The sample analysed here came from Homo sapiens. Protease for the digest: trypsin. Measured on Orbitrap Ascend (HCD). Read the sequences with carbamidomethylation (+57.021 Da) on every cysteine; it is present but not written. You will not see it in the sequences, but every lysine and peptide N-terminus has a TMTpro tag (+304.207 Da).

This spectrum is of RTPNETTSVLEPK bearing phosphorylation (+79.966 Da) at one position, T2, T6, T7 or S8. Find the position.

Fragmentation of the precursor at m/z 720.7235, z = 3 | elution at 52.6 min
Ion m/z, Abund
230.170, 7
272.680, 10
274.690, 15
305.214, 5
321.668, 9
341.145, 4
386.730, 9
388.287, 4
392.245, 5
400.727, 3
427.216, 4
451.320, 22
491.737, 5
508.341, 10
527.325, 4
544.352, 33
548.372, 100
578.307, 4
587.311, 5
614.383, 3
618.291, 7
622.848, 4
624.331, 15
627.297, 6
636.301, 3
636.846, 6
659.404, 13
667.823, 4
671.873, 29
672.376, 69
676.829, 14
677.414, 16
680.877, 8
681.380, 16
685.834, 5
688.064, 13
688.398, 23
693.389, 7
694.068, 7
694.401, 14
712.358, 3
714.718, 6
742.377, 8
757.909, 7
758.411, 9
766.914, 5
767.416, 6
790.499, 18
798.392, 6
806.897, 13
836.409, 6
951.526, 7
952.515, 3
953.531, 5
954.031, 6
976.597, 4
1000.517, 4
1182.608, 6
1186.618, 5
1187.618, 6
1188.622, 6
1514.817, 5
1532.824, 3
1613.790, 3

T2 bears the modification, and the peptide is RT(ph)PNETTSVLEPK. Ion evidence (b2++ at 321.668, b4++ at 427.216 and b5++ at 491.737) fits T2, not T6. On the basis of b2++ at 321.668, b4++ at 427.216 and b5++ at 491.737, the site that fits is T2, not T7. Ion(s) b2++ at 321.668, b4++ at 427.216 and b5++ at 491.737: match for T2, no match for S8.

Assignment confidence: 99%
Annotated peaks:
272.680  b2-H3PO4++
274.690  y2++
305.214  whole tag
321.668  b2++
341.145  PNE internal
427.216  b4++
451.320  y1
491.737  b5++
544.352  b2-H3PO4
548.372  y2
587.311  b8-H3PO4++
627.297  b8-H2O++
636.301  b8++
636.846  b9-H3PO4++
659.404  y3-H2O
676.829  b9-H2O++
677.414  y3
685.834  b9++
688.064  parent-H3PO4+++
688.398  parent-H3PO4+++ 13C
693.389  b10-H3PO4++
714.718  parent-H2O+++
742.377  b10++
757.909  b11-H3PO4++
758.411  b11-H3PO4++ 13C
790.499  y4
798.392  b11-NH3++
806.897  b11++
976.597  y6
1514.817  b11-H3PO4